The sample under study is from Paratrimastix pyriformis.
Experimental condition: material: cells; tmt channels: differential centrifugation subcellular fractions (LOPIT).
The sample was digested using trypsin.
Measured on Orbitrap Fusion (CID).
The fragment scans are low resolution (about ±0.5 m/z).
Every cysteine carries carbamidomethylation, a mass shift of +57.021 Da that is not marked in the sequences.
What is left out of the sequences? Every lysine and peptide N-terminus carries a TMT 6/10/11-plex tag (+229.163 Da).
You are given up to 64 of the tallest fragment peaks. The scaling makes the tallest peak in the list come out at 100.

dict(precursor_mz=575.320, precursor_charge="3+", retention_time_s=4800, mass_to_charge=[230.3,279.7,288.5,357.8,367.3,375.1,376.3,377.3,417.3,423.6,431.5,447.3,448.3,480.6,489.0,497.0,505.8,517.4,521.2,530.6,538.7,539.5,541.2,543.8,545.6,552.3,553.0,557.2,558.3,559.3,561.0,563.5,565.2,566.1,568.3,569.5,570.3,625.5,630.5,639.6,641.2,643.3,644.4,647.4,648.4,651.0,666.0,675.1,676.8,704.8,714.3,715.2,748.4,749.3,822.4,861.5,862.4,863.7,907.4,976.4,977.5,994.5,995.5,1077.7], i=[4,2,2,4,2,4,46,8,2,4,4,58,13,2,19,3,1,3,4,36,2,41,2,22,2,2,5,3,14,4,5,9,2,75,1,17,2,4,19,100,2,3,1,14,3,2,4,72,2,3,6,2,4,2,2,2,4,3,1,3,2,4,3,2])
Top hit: HLYAFDTAEAK
Estimated probability: 0.99
Calculated monoisotopic mass: 1722.9347 Da; Intensity explained: 83%; Bond coverage: 7 of 10; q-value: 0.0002; Organism: Paratrimastix pyriformis; Order taken from the database: H1-Y3, A8-E9
Annotated peaks:
357.8  b4++
376.3  y1
377.3  y1 13C
431.5  b5++
447.3  y2
448.3  y2 13C
489.0  b6++
530.6  b7-H2O++
539.5  b7++
558.3  y3-H2O
559.3  y3-H2O 13C
566.1  b8-H2O++
569.5  precursor-H2O+++
630.5  b9-H2O++ or y4-NH3
639.6  b9++
643.3  b3
644.4  b3 13C
647.4  y4
648.4  y4 13C
675.1  b10++
714.3  b4
715.2  b4 13C
748.4  y5
749.3  y5 13C
861.5  b5
863.7  y6
976.4  b6
977.5  b6 13C